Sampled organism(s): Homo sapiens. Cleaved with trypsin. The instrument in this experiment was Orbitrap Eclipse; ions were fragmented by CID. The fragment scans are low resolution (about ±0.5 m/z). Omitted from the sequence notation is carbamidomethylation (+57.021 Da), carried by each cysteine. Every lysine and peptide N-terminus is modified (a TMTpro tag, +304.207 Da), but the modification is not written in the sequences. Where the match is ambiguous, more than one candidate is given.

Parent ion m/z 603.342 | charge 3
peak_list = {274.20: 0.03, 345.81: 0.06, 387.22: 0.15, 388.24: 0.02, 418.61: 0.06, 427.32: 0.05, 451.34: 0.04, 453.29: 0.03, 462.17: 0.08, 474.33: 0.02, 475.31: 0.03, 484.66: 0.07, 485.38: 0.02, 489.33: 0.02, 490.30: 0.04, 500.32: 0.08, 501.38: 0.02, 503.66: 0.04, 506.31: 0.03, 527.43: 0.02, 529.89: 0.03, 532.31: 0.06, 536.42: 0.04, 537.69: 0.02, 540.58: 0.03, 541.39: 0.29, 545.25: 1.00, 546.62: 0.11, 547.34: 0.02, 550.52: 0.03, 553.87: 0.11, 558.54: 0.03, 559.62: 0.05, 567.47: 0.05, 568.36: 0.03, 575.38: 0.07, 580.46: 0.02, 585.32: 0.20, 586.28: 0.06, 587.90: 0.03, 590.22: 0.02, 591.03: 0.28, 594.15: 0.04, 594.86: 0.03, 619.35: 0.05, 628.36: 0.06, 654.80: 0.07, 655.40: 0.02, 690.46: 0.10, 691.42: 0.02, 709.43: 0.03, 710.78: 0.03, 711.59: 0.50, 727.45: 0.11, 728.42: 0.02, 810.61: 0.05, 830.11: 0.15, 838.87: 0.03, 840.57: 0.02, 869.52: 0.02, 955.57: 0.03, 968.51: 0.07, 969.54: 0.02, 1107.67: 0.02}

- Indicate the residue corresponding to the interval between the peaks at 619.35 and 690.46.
  The distance between the peaks is 71.11, which fits the residue mass of alanine (A), 71.04.

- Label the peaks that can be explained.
  387.22 -> y4, 500.32 -> y5, 628.36 -> y6, 727.45 -> y7, 840.57 -> y8, 955.57 -> y9, 506.31 -> b2, 619.35 -> b3, 690.46 -> b4, 968.51 -> b6, 541.39 -> b7++, 591.03 -> b8++, 711.59 -> b10++, 830.11 -> b13-H2O++, 388.24 -> y4 13C, 501.38 -> y5 13C, 691.42 -> b4 13C, 728.42 -> y7 13C, 969.54 -> b6 13C

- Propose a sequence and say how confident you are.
  SNLAYDIVQLPTGL
Reliability: near certain, 99%

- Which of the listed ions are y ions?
  y4, y5, y6, y7, y8 and y9.

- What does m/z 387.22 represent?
  At m/z 387.22 the ion is y4, which denotes the last 4 residues (PTGL), charge 1+.

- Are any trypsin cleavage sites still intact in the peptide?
  Count: 0.